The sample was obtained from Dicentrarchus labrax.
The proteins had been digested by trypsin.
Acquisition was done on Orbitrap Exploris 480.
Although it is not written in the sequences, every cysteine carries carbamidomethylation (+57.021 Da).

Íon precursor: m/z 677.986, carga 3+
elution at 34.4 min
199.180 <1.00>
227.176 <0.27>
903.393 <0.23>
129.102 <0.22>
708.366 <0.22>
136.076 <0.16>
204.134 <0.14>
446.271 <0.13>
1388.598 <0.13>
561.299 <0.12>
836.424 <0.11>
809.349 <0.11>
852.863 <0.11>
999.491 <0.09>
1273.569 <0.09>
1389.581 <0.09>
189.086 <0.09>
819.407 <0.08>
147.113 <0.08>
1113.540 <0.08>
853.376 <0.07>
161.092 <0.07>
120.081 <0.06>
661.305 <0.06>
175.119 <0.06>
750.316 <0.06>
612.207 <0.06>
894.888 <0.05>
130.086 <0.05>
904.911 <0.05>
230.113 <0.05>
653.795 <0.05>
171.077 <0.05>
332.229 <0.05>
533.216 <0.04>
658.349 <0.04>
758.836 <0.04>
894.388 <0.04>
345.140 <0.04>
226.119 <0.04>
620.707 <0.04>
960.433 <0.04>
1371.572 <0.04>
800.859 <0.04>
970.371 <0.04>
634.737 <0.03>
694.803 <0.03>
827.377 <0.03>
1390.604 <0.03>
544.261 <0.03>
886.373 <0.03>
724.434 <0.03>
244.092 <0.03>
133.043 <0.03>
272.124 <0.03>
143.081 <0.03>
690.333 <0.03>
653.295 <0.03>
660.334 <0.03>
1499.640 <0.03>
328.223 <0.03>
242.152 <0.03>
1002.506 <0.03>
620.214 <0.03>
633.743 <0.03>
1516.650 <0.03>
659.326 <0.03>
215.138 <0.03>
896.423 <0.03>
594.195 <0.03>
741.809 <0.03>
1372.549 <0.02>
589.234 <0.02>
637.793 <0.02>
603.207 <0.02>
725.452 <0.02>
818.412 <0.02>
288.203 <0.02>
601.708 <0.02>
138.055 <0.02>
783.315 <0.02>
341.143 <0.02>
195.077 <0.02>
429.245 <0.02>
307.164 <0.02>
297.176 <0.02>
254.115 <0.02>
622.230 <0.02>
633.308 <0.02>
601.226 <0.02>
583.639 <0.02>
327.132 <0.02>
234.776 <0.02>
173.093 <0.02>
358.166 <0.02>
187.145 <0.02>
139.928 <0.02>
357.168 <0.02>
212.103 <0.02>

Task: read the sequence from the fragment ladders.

The precursor m/z of 677.986 at charge 3+ translates to a neutral mass of 2030.936 Da.

y ladder (C-terminus first), start = water + proton (19.018):
y1 147.113: +128.095 = K
y2 204.134: +57.021 = G
y3 332.229: +128.095 = K
y4 446.271: +114.042 = N
y5 561.299: +115.028 = D
y6 708.366: +147.067 = F
y7 836.424: +128.058 = Q
y8 999.491: +163.067 = Y
y9 1113.540: +114.049 = N
y10 1273.569: +160.029 = C(+57.02)
y11 1388.598: +115.029 = D
y12 1516.650: +128.052 = Q
From the last y ion up to MH+: 515.29 = a gap of unknown composition

From a start of one proton (1.007), the b ions read from the N-terminal end:
b2 227.176: +226.169 = a gap consistent with L/I + L/I
b3 328.223: +101.047 = T

b 328.223 plus y 1516.650 differs from the neutral mass plus two protons by 188.08 = perhaps G + M, or S + T (order unknown)

Reading, N- to C-terminus: [226.169]T[188.08]QDCNYQFDNKGK (unresolved stretches are given as masses).

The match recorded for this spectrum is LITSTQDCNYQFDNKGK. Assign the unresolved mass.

226.169 = LI (calculated 226.168)
188.08 = ST (calculated 188.080)
Peptide mass: 2030.937 Da (calculated).

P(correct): 99%
Fragment matches: 120.081: immonium F, 129.102: y1-H2O+, 130.086: y1-NH3+, 133.043: immonium C(cam), 136.076: immonium Y, 147.113: y1+, 161.092: int. TS-CO, 171.077: int. TS-H2O, 187.145: int. IT-CO, 189.086: int. TS, 199.180: a2+, 204.134: y2+, 212.103: int. TQ-H2O, 215.138: int. IT, 227.176: b2+, 230.113: int. TQ, 244.092: int. QD, 327.132: int. TQD-H2O, 328.223: b3+, 332.229: y3+, 345.140: int. TQD, 429.245: y4-NH3+, 446.271: y4+, 561.299: y5+, 694.803: y11++, 708.366: y6+, 750.316: y12-NH3++, 758.836: y12++, 809.349: y13++, 818.412: y7-H2O+, 819.407: y7-NH3+, 836.424: y7+, 852.863: y14++, 894.388: y15-H2O++, 894.888: y15-NH3++, 903.393: y15++, 999.491: y8+, 1113.540: y9+, 1273.569: y10+, 1371.572: y11-NH3+, 1388.598: y11+, 1499.640: y12-NH3+, 1516.650: y12+